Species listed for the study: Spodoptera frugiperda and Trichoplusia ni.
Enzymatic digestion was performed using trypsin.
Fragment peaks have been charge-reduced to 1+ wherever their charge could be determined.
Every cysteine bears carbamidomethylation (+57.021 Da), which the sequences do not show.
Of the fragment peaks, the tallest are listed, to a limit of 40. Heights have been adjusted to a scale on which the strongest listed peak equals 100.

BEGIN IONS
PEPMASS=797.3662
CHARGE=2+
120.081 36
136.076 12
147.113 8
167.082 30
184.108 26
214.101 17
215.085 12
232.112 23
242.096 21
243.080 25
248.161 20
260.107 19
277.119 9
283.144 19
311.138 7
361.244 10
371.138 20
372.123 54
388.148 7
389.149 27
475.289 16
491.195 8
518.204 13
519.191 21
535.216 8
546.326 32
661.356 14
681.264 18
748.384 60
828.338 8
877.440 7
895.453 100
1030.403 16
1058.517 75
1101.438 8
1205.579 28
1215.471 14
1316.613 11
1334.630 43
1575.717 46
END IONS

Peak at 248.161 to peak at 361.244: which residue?
The interval measures 113.083 and matches leucine or isoleucine (L/I), residue mass 113.084.

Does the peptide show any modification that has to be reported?
No modification to report.

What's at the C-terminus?
K = lysine.

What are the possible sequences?
- QMEFYFSDANLTK (99%)

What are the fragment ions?
120.081 (immonium F) | 136.076 (immonium Y) | 147.113 (y1) | 232.112 (a2) | 242.096 (b2-H2O) | 243.080 (b2-NH3) | 248.161 (y2) | 260.107 (b2) | 277.119 (int. EF) | 283.144 (int. FY-CO) | 311.138 (int. FY) | 361.244 (y3) | 371.138 (b3-H2O) | 372.123 (b3-NH3) | 388.148 (int. SDAN) | 389.149 (b3) | 475.289 (y4) | 518.204 (b4-H2O) | 519.191 (b4-NH3) | 546.326 (y5) | 661.356 (y6) | 748.384 (y7) | 828.338 (b6-H2O) | 877.440 (y8-H2O) | 895.453 (y8) | 1030.403 (b8-H2O) | 1058.517 (y9) | 1101.438 (b9-H2O) | 1205.579 (y10) | 1215.471 (b10-H2O) | 1316.613 (y11-H2O) | 1334.630 (y11)

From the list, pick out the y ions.
y1, y2, y3, y4, y5, y6, y7, y8, y9, y10 and y11.